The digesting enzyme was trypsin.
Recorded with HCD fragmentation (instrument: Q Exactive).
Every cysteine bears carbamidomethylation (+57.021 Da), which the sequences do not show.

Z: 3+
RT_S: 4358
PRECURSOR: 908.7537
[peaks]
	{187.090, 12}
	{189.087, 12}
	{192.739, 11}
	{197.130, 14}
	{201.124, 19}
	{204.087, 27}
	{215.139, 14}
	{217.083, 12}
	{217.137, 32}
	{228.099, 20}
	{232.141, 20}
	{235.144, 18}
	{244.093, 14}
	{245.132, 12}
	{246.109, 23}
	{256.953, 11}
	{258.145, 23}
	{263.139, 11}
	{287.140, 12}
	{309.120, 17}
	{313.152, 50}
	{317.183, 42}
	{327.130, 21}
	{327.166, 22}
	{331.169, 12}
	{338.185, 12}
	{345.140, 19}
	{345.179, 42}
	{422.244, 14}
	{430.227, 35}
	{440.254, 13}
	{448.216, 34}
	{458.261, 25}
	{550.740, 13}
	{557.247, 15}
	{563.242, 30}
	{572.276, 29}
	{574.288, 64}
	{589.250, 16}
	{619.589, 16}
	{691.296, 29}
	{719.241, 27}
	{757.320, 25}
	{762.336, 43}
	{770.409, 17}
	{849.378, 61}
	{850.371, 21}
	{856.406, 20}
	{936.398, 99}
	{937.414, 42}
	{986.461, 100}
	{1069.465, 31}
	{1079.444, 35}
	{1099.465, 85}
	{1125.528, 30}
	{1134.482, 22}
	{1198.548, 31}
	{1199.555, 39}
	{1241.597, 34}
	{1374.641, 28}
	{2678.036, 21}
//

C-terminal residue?
R (arginine).

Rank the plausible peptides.
STGVLPTNPEESWQVYSSAQDSEGR
Estimated probability: 99%
Next best: none

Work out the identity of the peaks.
{"189.087": "b2+", "228.099": "b3-H2O+", "232.141": "y2+", "246.109": "b3+", "258.145": "TGV internal", "313.152": "PTN internal", "317.183": "a4+", "327.166": "b4-H2O+", "345.179": "b4+", "440.254": "b5-H2O+", "448.216": "y4+", "458.261": "b5+", "563.242": "y5+", "691.296": "y6+", "757.320": "PEESWQ internal", "762.336": "y7+", "770.409": "b8+", "849.378": "y8+", "936.398": "y9+", "1099.465": "y10+", "1125.528": "b11+", "1198.548": "y11+", "1199.555": "y11+ isotope"}

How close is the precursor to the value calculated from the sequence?
The calculated value is m/z 908.7510, and the resulting error is +3.0 ppm.